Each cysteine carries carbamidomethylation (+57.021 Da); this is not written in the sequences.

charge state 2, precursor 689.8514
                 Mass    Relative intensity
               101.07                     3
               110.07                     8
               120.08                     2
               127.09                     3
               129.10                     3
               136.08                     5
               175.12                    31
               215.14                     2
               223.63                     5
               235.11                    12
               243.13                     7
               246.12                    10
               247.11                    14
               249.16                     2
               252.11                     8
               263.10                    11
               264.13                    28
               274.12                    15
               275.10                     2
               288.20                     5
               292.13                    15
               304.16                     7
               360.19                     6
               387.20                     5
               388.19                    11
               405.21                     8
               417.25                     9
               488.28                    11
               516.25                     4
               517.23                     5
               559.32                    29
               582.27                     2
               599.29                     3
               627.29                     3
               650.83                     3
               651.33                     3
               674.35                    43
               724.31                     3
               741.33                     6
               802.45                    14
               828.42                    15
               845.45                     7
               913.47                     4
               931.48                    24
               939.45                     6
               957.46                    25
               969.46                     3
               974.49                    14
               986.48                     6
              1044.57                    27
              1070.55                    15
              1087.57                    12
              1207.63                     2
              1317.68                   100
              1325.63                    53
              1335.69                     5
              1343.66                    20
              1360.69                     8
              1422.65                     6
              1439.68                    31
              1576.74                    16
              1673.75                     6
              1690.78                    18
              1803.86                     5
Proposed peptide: QYIEK[Carbamyl]DAALER
Confidence in the match: probable
Modifications: carbamylation on K5
Calculated monoisotopic mass: 1377.6888 Da
Precursor mass error: -0.4 ppm
Explained intensity: 41%
Backbone bonds with an ion: 9 of 10
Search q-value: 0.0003
Order taken from the database: Q1-Y2
Peak labels:
a1 101.07
Imm-Y 136.08
y1 175.12
int IE-CO 215.14
int IE 243.13
a2 264.13
b2-H2O 274.12
b2-NH3 275.10
b2 292.13
y2 304.16
b3-H2O 387.20
b3-NH3 388.19
b3 405.21
y3 417.25
y4 488.28
b4-H2O 516.25
b4-NH3 517.23
y5 559.32
y6 674.35
y7-NH3 828.42
y7 845.45
y8-NH3 957.46
y8 974.49
y9-NH3 1070.55
y9 1087.57

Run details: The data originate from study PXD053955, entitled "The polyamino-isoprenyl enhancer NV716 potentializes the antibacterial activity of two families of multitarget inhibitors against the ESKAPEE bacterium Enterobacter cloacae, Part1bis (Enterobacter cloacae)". The sample was obtained from Enterobacter cloacae. The protease used was trypsin. Spectra were acquired on Q Exactive Plus. Charge deconvolution was applied to those fragments whose charge was readable.